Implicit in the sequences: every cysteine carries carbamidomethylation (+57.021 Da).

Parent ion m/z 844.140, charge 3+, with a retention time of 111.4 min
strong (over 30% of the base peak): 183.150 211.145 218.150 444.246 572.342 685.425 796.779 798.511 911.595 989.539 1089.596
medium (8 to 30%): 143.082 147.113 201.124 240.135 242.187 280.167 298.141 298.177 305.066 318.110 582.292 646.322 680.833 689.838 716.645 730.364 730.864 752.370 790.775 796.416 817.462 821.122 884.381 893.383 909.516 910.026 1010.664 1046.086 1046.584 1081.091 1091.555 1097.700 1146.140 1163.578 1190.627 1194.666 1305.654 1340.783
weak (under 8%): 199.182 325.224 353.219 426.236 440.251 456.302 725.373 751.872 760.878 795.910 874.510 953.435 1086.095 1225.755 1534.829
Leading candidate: unidentified
Neutral mass: 2529.398 Da

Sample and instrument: The origin of the sample is Mus musculus. The study tests how amyloid pathology in the 5xFAD Alzheimer's disease mouse model changes the cerebrospinal fluid proteome, using an improved CSF collection method. CSF from 7-month-old 5xFAD mice and wild-type littermates (n = 5 each) was analysed by label-free LC-MS/MS with both data-dependent and data-independent acquisition. Sample details: material: cerebrospinal fluid. The proteins were cleaved with trypsin. Mass spectrometer Q Exactive HF, fragmentation HCD.